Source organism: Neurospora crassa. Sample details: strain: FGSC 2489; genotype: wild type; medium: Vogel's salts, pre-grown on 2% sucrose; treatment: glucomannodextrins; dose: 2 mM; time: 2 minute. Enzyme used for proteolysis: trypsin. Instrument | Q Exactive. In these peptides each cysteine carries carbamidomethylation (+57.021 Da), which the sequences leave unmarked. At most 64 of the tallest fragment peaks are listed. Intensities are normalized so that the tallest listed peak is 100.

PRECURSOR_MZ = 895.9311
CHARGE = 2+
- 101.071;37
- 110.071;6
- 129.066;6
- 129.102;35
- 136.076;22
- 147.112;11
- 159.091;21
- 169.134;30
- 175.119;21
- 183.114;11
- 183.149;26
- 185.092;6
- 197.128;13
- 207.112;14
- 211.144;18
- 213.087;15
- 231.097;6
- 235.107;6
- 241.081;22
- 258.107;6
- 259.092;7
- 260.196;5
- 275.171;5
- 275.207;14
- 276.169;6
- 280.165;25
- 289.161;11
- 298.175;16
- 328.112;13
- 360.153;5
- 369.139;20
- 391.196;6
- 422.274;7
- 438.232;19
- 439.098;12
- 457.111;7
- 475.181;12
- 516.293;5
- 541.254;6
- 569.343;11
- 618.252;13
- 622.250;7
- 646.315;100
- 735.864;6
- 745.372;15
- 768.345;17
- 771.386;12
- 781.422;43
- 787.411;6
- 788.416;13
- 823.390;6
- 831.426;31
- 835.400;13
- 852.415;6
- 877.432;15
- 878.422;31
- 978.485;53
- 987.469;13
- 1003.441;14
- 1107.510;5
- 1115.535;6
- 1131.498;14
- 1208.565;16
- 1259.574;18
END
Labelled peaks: 646.315 y6, 101.071 Imm-Q, 280.165 internal SPL-H2O, 136.076 Imm-Y, 175.119 y1, 1259.574 y12, 298.175 internal SPL, 745.372 y7, 207.112 a2, 987.469 y9, 235.107 b2, 1115.535 y10
Candidate: AYSPLGSQNQVPSTGER
How sure: 0.80
Measured neutral mass: 1789.848 Da
Probable co-eluting peptide: EEQPVTQPISQDYGAK [z=2] - 147.112 y1, 259.092 b2, 275.171 y3, 438.232 y4, 768.345 y7, 978.485 y9